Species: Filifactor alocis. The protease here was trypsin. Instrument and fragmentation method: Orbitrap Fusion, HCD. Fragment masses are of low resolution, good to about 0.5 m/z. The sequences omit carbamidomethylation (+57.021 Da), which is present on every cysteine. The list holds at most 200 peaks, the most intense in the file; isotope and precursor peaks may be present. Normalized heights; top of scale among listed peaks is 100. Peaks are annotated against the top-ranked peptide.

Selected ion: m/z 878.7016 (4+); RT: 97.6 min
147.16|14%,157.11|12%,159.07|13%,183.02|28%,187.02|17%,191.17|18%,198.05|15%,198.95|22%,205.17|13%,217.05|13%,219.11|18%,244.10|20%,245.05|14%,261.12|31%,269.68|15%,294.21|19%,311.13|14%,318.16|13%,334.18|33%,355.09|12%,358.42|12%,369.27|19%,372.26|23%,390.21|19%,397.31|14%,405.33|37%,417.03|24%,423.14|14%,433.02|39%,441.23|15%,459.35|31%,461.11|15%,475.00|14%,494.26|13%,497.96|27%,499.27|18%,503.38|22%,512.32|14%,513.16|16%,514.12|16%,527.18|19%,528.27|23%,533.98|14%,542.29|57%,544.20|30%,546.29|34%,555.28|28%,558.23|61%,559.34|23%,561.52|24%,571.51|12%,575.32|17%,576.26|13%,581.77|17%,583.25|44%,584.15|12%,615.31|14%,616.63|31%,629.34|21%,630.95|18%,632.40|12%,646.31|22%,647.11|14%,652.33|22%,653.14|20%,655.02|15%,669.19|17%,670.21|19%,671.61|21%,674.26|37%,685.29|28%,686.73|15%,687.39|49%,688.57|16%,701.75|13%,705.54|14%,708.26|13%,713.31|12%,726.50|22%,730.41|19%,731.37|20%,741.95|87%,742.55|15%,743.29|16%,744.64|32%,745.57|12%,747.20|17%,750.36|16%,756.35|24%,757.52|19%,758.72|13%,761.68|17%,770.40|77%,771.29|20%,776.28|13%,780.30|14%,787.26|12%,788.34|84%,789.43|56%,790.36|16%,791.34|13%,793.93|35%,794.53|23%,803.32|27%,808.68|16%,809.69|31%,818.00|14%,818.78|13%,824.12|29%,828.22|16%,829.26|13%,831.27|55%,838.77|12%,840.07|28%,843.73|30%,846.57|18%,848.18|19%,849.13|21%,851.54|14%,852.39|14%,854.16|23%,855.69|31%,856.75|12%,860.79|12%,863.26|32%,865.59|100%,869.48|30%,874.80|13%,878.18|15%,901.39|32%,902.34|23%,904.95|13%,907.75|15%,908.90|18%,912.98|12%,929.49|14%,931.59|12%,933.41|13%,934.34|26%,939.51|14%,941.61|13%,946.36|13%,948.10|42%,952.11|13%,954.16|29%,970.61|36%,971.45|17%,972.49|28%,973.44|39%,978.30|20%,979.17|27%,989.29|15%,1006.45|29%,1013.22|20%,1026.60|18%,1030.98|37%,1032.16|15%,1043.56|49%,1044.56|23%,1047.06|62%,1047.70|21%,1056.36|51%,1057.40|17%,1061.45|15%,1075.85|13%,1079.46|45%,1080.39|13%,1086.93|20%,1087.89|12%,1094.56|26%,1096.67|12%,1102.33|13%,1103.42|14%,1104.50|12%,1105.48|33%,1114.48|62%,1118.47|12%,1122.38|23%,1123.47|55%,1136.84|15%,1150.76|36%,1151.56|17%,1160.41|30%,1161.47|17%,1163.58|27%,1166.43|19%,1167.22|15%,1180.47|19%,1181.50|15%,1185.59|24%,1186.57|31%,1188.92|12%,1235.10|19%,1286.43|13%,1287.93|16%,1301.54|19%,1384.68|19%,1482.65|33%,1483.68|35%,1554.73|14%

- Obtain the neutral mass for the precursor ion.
  3510.777 Da, the result of (m/z minus 1.00728) times 4.

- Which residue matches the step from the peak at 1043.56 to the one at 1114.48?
  The two peaks differ by 70.92; this matches alanine (A), residue mass 71.04.

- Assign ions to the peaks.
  {"261.12": "y2", "390.21": "y3", "687.39": "y6", "788.34": "y7", "901.39": "y8", "972.49": "y9", "1043.56": "y10", "1114.48": "y11", "1185.59": "y12", "1483.68": "y30 2+", "219.11": "b2", "334.18": "b3", "433.02": "b4", "546.29": "b5", "674.26": "b6", "1079.46": "b10", "865.59": "b17 2+", "970.61": "b19 2+", "1056.36": "b21 2+", "1235.10": "b25 2+", "1554.73": "y16-H2O", "1061.45": "b10-H2O", "1118.47": "b11-H2O", "688.57": "y6 iso1", "902.34": "y8 iso1", "1044.56": "y10 iso1", "1080.39": "b10 iso1"}

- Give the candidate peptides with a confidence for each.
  {"FADVLQPGNHGTTYGGNPIATNTAAAALTAIIENK": "99%"}

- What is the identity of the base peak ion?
  m/z 865.59 is assigned as b17 2+, that is, the first 17 residues (FADVLQPGNHGTTYGGN), charge 2+.

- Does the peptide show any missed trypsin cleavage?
  It has none.

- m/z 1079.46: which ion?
  m/z 1079.46 is assigned as b10, that is, the first 10 residues (FADVLQPGNH), charge 1+.

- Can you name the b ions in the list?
  b2, b3, b4, b5, b6, b10, b17, b19, b21 and b25.